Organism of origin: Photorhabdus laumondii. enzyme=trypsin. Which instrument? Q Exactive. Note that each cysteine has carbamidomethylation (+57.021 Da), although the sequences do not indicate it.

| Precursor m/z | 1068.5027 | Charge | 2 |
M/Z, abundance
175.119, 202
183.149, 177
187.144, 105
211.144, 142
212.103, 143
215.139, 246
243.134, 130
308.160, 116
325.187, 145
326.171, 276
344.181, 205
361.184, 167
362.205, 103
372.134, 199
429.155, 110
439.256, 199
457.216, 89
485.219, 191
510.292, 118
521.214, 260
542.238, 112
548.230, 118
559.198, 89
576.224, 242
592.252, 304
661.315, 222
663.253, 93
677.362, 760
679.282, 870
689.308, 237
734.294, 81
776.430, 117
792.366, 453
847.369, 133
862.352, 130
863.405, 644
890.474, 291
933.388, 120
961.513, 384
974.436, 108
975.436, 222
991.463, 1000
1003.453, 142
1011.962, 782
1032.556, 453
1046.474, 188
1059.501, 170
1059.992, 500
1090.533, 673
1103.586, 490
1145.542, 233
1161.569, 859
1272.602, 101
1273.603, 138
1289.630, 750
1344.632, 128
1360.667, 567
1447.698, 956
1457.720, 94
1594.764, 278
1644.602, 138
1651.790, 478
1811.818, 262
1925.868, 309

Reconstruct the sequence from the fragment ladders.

Neutral mass 2134.991 Da (precursor m/z 1068.5027, 2+).

Reading from the C-terminal end, the y series starts at water plus a proton (19.018):
y1 175.119: +156.101 = R
y ion 361.184: +186.065 = possibly W, or A + D, or E + G (order not shown)
y ion 521.214: +160.030 = C(+57.02)
y ion 592.252: +71.038 = A
y ion 679.282: +87.030 = S
y ion 792.366: +113.084 = L/I
y ion 863.405: +71.039 = A
y ion 991.463: +128.058 = Q
y ion 1090.533: +99.070 = V
y ion 1161.569: +71.036 = A
y ion 1289.630: +128.061 = Q
y ion 1360.667: +71.037 = A
y ion 1447.698: +87.031 = S
y ion 1594.764: +147.066 = F
y ion 1651.790: +57.026 = G
y ion 1811.818: +160.028 = C(+57.02)
y ion 1925.868: +114.050 = N
Between the last y ion and the whole peptide (MH+): 210.13 = possibly L/I + P (order not shown)

Starting from a proton (1.007), the b series reads from the N-terminus:
b2 211.144: +210.137 = possibly L/I + P (order not shown)
b3 325.187: +114.043 = N
b4 485.219: +160.032 = C(+57.02)
b5 542.238: +57.019 = G
b6 689.308: +147.070 = F
b ion 975.436: +286.128 = an unassigned stretch
b ion 1046.474: +71.038 = A
b ion 1145.542: +99.068 = V
b ion 1273.603: +128.061 = Q
b ion 1344.632: +71.029 = A
b ion 1457.720: +113.088 = L/I

Sequence with mass gaps: (210.137 Da)NCGFSAQAVQALSAC(186.065 Da)R. L stands for leucine or isoleucine, which have the same mass.

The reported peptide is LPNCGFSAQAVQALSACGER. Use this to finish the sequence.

210.137: LP, 210.137 by calculation
186.065: GE, 186.064 by calculation
Its calculated mass is 2134.989 Da, and the precursor gives 2134.991.

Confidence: secure
Annotated peaks: y1+ 175.119, a2+ 183.149, b2+ 211.144, int(PN) 212.103, b3-NH3+ 308.160, b3+ 325.187, y3+ 361.184, int(PNC) 372.134, int(PNCG) 429.155, b4+ 485.219, y4+ 521.214, b5+ 542.238, int(PNCGF) 576.224, y5+ 592.252, a6+ 661.315, int(PNCGFS) 663.253, y6+ 679.282, b6+ 689.308, y7+ 792.366, y8+ 863.405, y9-NH3+ 974.436, b9+ 975.436, y9+ 991.463, y19-NH3++ 1003.453, y19++ 1011.962, b10+ 1046.474, p-H2O++ 1059.501, p-NH3++ 1059.992, y10+ 1090.533, b11+ 1145.542, y11+ 1161.569, y12-NH3+ 1272.602, b12+ 1273.603, y12+ 1289.630, b13+ 1344.632, y13+ 1360.667, y14+ 1447.698, b14+ 1457.720, y15+ 1594.764, y16+ 1651.790, y17+ 1811.818, y18+ 1925.868